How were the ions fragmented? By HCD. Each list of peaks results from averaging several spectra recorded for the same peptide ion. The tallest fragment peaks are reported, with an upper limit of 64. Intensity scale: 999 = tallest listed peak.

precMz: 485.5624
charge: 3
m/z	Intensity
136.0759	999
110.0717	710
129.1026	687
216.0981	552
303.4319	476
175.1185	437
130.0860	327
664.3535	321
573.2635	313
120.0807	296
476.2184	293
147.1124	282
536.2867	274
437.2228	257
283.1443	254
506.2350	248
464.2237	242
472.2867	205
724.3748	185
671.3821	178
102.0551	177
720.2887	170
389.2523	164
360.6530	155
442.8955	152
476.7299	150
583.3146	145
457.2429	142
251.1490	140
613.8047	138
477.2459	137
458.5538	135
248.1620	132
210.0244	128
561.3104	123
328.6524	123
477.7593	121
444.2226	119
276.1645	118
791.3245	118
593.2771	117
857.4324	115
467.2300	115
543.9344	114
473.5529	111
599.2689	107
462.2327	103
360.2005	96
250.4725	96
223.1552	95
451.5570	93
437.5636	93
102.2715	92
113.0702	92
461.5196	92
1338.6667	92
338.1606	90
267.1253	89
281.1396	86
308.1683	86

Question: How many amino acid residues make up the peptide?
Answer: 12 residues in total.

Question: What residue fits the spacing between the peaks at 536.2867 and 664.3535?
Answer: A gap of 128.0668 fits glutamine (Q), residue mass 128.0586.

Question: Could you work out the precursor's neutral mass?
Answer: From (m/z − 1.00728) × 3 we get 1453.665 Da.

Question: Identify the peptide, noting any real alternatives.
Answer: ARSEEM(ox)AQM(ox)ITR
Confidence in the match: high

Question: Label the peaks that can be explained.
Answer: 175.1185 = y1; 276.1645 = y2; 389.2523 = y3; 536.2867 = y4; 664.3535 = y5; 506.2350 = y8(2+); 444.2226 = b4; 573.2635 = b5; 720.2887 = b6; 360.6530 = b6(2+); 791.3245 = b7; 472.2867 = y4-CH4SO; 671.3821 = y6-CH4SO; 464.2237 = precursor-CH4SO(3+); 102.0551 = immonium E